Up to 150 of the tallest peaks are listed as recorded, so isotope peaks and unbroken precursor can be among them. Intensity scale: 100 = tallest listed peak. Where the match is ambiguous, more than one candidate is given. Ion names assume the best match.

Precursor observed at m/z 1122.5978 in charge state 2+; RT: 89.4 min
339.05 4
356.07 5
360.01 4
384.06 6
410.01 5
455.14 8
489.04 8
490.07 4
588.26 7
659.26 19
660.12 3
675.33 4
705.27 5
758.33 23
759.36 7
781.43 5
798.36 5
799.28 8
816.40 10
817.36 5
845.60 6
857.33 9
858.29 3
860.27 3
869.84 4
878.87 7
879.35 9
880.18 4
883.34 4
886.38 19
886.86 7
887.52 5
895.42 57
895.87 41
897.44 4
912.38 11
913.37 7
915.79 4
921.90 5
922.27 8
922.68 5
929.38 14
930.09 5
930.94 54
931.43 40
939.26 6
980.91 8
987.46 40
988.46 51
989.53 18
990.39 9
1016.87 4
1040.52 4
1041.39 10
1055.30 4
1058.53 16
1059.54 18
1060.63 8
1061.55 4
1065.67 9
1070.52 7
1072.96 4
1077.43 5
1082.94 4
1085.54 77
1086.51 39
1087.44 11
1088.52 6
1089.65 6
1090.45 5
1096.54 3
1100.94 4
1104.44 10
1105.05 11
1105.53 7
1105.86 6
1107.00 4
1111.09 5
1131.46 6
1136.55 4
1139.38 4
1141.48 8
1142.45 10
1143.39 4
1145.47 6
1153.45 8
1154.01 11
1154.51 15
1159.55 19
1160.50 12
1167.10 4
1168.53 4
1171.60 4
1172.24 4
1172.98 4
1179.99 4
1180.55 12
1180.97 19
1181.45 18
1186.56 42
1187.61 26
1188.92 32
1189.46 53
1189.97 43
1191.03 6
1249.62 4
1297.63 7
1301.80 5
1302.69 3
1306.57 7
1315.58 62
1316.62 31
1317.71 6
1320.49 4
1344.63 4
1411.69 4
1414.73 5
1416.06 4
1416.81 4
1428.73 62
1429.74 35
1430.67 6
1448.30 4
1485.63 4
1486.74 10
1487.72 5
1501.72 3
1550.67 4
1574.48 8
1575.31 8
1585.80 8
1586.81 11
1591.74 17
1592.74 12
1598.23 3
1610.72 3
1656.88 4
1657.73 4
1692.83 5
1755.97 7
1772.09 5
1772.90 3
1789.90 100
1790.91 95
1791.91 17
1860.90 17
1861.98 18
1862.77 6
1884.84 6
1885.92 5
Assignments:
  455.14 b5
  489.04 y4
  588.26 y5
  659.26 y6
  660.12 y6 M+1
  758.33 y7
  759.36 y7 M+1
  798.36 b8-H2O
  799.28 b8-NH3
  816.40 b8
  817.36 b8 M+1
  857.33 y8
  858.29 y8 M+1
  886.38 y16-H2O²⁺
  895.42 y16²⁺
  912.38 b9-NH3
  913.37 b9-NH3 M+1
  929.38 b9
  930.94 y17²⁺
  988.46 y9
  989.53 y9 M+1
  1040.52 b10-H2O
  1041.39 b10-NH3
  1058.53 b10
  1072.96 y20²⁺
  1085.54 y10
  1086.51 y10 M+1
  1141.48 b11-H2O
  1142.45 b11-NH3
  1143.39 b11-NH3 M+1
  1159.55 b11
  1160.50 b11 M+1
  1168.53 y11-H2O
  1186.56 y11
  1187.61 y11 M+1
  1297.63 y12-H2O
  1315.58 y12
  1316.62 y12 M+1
  1411.69 y13-NH3
  1428.73 y13
  1429.74 y13 M+1
  1486.74 b14
  1487.72 b14 M+1
  1585.80 b15
  1591.74 y14
  1592.74 y14 M+1
  1656.88 b16
  1657.73 b16 M+1
  1692.83 y15
  1755.97 b17
  1789.90 y16
  1790.91 y16 M+1
  1860.90 y17
  1861.98 y17 M+1
  1884.84 b18
  1885.92 b18 M+1
Sequence: VNAVAPTYIETPMVVAVEANR (prob. 90%)
Modified residues: none; Calculated mass: 2243.1620 Da; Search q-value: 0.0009; Measured neutral mass: 2243.181 Da; Stretches of unproven order: N2-V4, A19-R21

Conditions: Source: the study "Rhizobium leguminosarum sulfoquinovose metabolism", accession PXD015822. The sample is from Rhizobium cf. leguminosarum. Sample conditions: material: whole cell lysate; treatment: sulfoquinovose. Protease: trypsin. These are CID spectra acquired on LTQ Orbitrap Elite. Fragment tolerance: 0.5 m/z.